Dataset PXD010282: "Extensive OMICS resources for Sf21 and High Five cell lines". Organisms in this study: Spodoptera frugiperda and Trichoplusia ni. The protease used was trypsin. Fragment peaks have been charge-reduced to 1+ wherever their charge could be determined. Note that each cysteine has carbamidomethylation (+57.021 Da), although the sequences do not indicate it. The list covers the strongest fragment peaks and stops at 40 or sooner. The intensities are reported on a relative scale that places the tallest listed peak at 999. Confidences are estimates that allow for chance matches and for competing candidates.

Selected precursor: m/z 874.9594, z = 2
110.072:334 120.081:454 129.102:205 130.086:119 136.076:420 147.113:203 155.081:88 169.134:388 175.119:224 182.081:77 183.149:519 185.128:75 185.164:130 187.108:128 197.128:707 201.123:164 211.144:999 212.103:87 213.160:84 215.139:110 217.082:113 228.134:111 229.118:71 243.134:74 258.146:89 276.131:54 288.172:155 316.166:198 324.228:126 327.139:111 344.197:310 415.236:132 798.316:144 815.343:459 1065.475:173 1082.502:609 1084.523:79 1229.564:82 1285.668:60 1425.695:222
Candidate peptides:
  IPIPVFPGLPNYNHGN - highly likely, 90%
Modified residues: none
Molecular formula: C83H121N21O21
Mass error: -0.2 ppm
Matched intensity: 72%
Backbone bonds with an ion: 6 of 15
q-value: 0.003
Protein: Electron transfer flavoprotein-ubiquinone oxidoreductase (LOC118271227, A0A9R0EM31)
Taxon: Spodoptera frugiperda
Precursor neutral mass: 1747.904 Da
Peptide ends: one end was not made by the enzyme
Residues the ladder does not order: I1-P2, P4-V5, P7-L9, P10-N13, H14-N16
Fragment annotation:
110.072 334 imm. H
120.081 454 imm. F
129.102 205 ?
130.086 119 ?
136.076 420 imm. Y
147.113 203 ?
155.081 88 internal PG
169.134 388 internal PV-CO
175.119 224 ?
182.081 77 ?
183.149 519 a2
185.128 75 ?
185.164 130 ?
187.108 128 ?
197.128 707 internal PV
201.123 164 ?
211.144 999 b2
212.103 87 internal PN
213.160 84 ?
215.139 110 ?
217.082 113 ?
228.134 111 ?
229.118 71 ?
243.134 74 ?
258.146 89 ?
276.131 54 ?
288.172 155 ?
316.166 198 ?
324.228 126 b3
327.139 111 y3
344.197 310 internal PVF
415.236 132 internal FPGL
798.316 144 y7-NH3
815.343 459 y7
1065.475 173 y10-NH3
1082.502 609 y10
1084.523 79 ?
1229.564 82 y11
1285.668 60 ?
1425.695 222 y13